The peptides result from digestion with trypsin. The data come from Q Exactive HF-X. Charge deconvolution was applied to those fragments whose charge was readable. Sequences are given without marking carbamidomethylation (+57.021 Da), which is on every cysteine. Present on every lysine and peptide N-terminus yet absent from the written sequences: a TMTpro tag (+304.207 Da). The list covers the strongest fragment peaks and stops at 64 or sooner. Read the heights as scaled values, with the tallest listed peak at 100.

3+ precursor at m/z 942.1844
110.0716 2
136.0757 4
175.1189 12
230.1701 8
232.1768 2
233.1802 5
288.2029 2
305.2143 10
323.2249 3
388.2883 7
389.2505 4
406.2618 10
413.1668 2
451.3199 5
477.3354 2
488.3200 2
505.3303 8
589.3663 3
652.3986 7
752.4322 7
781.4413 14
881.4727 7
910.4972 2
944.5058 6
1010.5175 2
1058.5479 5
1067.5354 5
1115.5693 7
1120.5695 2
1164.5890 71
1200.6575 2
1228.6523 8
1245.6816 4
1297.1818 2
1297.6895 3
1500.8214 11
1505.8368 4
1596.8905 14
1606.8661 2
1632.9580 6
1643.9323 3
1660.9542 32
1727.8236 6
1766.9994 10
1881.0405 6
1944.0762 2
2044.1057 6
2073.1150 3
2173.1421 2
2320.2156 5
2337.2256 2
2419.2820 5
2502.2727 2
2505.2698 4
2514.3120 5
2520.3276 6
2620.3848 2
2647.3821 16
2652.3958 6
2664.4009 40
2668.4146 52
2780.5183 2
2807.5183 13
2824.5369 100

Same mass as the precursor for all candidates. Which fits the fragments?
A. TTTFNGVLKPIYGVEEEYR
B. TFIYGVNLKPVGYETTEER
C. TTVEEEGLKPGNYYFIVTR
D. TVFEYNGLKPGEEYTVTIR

D, namely TVFEYNGLKPGEEYTVTIR. Count the b and y ions that match: 4 for A, 3 for B, 5 for C and 29 for D.

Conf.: almost certain
Ion assignments: 2824.5369: p | 1164.5890: y10 | 1660.9542: b9 | 1596.8905: y11 | 781.4413: b4 | 175.1189: y1 | 305.2143: intact tag | 406.2618: b1 | 1766.9994: y13 | 505.3303: b2 | 1228.6523: b8 | 1115.5693: b7 | 752.4322: y6 | 881.4727: y7 | 652.3986: b3 | 1632.9580: a9 | 1881.0405: y14 | 944.5058: b5 | 2044.1057: y15 | 2520.3276: b17-NH3 | 1058.5479: b6 | 2320.2156: y17 | 2419.2820: y18 | 1067.5354: y9 | 389.2505: y3 | 136.0757: imm(Y) | 589.3663: y5 | 2073.1150: b13 | 1643.9323: b9-NH3 | 2173.1421: y16 | 1200.6575: a8 | 288.2029: y2 | 1010.5175: y8 | 477.3354: a2 | 2337.2256: b15 | 1944.0762: b12 | 488.3200: y4 | 413.1668: internal PGEE